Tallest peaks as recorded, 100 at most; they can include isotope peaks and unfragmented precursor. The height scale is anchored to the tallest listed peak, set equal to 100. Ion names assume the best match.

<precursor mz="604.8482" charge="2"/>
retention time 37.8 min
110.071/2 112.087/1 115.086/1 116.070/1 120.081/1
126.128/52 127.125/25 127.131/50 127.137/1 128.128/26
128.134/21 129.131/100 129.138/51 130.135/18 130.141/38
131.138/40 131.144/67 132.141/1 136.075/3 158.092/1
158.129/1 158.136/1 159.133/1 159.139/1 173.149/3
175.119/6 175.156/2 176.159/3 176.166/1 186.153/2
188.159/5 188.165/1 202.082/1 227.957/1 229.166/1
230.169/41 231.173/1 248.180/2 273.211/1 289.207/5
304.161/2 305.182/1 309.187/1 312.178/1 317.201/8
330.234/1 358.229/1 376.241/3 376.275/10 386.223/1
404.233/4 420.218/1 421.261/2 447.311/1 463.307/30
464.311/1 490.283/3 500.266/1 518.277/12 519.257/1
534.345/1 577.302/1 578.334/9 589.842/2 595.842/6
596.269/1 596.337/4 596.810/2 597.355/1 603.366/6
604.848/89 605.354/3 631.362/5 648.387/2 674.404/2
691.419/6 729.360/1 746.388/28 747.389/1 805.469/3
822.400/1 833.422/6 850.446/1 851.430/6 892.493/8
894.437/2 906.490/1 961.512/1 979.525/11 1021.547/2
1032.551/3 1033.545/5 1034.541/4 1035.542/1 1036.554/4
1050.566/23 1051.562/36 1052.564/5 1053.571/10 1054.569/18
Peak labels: 126.128 [reporter ion], 127.125 [reporter ion], 127.131 [reporter ion], 127.137 [reporter ion], 128.128 [reporter ion], 128.134 [reporter ion], 129.131 [reporter ion], 129.138 [reporter ion], 130.135 [reporter ion], 130.141 [reporter ion], 131.138 [reporter ion], 131.144 [reporter ion], 132.141 [reporter ion 13C], 230.169 [tag ion], 231.173 [tag ion 13C], 289.207 [a1], 317.201 [b1], 376.241 [a2], 376.275 [y1], 386.223 [b2-H2O], 404.233 [b2], 463.307 [y2], 464.311 [y2 13C], 490.283 [a3], 500.266 [b3-H2O], 518.277 [b3], 578.334 [y3], 595.842 [p-H2O++], 603.366 [a4], 604.848 [p++], 605.354 [p++ 13C], 631.362 [b4], 691.419 [y4], 729.360 [b5-NH3], 746.388 [b5], 747.389 [b5 13C], 805.469 [y5], 833.422 [b6], 892.493 [y6]
Best hit: [+229.1629]-SSNLDSK[+229.1629] [almost certain]
Mods: a TMT 6/10/11-plex tag on the N-terminus and a TMT 6/10/11-plex tag on K7; Explained intensity: 79%; Bonds covered: 6 of 6; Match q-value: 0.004; Precursor neutral mass: 1207.682 Da; Specificity: one end was not made by the enzyme; Order not fixed by the main ion series: none

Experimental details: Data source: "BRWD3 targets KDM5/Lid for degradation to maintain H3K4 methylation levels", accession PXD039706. The sample under study is from Drosophila melanogaster. Sample details: material: embryos; time: 18-24 h after egg laying; extract: anti-HA immunoprecipitation; mixed conditions: BRWD3-HA IP and Oregon-R control IP, 3 replicates each. enzyme=trypsin. MS/MS on Orbitrap Fusion, fragmentation by HCD.